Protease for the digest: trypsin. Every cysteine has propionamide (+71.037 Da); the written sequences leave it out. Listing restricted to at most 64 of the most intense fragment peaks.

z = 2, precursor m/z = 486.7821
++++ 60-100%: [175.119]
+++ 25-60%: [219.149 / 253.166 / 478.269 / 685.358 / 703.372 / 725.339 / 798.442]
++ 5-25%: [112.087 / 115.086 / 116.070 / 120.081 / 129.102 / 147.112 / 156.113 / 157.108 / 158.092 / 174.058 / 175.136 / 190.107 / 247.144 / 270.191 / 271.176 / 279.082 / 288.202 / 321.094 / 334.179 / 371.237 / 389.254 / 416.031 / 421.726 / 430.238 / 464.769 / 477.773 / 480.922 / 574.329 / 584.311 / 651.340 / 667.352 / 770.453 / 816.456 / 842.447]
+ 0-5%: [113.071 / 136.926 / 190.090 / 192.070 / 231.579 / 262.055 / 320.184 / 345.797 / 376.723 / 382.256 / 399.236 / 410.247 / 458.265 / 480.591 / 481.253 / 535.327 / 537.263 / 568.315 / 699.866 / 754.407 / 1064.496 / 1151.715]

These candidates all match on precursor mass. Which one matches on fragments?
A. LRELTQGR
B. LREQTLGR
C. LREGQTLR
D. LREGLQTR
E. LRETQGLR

C fits best. Matching b and y ions: 7 for A, 7 for B, 11 for C, 7 for D and 9 for E.

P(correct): 99%
Peak identities: 175.119 y1 | 288.202 y2 | 389.254 y3 | 574.329 y5 | 703.372 y6 | 430.238 y7^2+ | 270.191 b2 | 399.236 b3 | 584.311 b5 | 685.358 b6 | 798.442 b7 | 157.108 y1-H2O | 158.092 y1-NH3 | 271.176 y2-NH3 | 842.447 y7-NH3 | 421.726 y7-NH3^2+ | 253.166 b2-NH3 | 667.352 b6-H2O | 334.179 b6-H2O^2+ | 371.237 a3 | 770.453 a7 | 477.773 p-H2O^2+ | 478.269 p-NH3^2+ | 112.087 imm. R-NH3